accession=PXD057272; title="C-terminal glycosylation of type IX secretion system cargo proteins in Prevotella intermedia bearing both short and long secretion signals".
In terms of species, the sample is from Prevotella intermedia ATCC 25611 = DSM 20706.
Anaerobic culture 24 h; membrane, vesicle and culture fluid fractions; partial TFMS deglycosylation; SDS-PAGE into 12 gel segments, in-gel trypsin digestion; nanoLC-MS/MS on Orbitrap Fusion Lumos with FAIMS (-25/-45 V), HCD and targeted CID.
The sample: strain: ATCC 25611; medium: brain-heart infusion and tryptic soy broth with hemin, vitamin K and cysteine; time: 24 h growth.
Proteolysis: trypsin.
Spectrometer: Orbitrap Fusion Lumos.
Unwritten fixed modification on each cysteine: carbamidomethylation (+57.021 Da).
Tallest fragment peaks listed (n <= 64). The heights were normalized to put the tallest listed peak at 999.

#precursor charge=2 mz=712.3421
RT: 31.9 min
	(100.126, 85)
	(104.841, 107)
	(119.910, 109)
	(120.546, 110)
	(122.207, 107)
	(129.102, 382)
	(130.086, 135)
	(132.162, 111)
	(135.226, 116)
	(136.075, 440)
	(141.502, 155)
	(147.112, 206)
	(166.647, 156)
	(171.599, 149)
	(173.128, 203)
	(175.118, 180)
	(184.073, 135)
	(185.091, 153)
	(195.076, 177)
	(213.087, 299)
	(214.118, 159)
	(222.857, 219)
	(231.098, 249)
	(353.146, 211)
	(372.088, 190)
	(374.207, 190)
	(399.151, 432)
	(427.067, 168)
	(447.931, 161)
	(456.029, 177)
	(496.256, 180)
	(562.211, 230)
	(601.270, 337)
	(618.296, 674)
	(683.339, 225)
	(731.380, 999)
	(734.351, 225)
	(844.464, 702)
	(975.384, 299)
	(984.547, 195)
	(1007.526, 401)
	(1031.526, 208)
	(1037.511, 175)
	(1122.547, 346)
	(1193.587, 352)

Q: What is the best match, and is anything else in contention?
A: ETADYLLNNNTR [0.99]

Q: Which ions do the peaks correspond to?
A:
136.075 → Imm-Y
175.118 → y_1+
213.087 → b_2-H2O+
231.098 → b_2+
399.151 → b_4-H2O+
562.211 → b_5-H2O+
601.270 → y_5-NH3+
618.296 → y_5+
731.380 → y_6+
844.464 → y_7+
1007.526 → y_8+
1122.547 → y_9+
1193.587 → y_10+